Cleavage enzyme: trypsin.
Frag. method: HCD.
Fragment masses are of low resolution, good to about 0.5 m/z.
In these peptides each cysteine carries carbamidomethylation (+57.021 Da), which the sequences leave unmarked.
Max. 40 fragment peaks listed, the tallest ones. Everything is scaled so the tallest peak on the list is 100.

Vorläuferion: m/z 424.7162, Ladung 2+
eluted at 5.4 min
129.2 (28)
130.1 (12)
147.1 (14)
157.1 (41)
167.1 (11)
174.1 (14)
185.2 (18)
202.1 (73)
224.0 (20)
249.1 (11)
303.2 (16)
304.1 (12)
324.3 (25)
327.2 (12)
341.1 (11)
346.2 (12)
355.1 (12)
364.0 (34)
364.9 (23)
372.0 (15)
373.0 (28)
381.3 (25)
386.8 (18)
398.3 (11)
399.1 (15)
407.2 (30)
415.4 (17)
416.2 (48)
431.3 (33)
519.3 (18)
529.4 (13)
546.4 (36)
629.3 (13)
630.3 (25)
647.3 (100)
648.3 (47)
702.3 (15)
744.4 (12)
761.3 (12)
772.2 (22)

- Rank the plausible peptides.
  SNTDRQK
Reliability: almost certain

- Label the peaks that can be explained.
  y5 = 647.3; b2 = 202.1; y5 iso1 = 648.3; y4 = 546.4; y3 = 431.3; y1-18 = 129.2; y5-17 = 630.3; y5^2+ = 324.3; y6^2+ = 381.3; b2-17 = 185.2; b3 = 303.2; b6 = 702.3; y1 = 147.1; a2 = 174.1; y5-18 = 629.3; y6 = 761.3; y6-17 = 744.4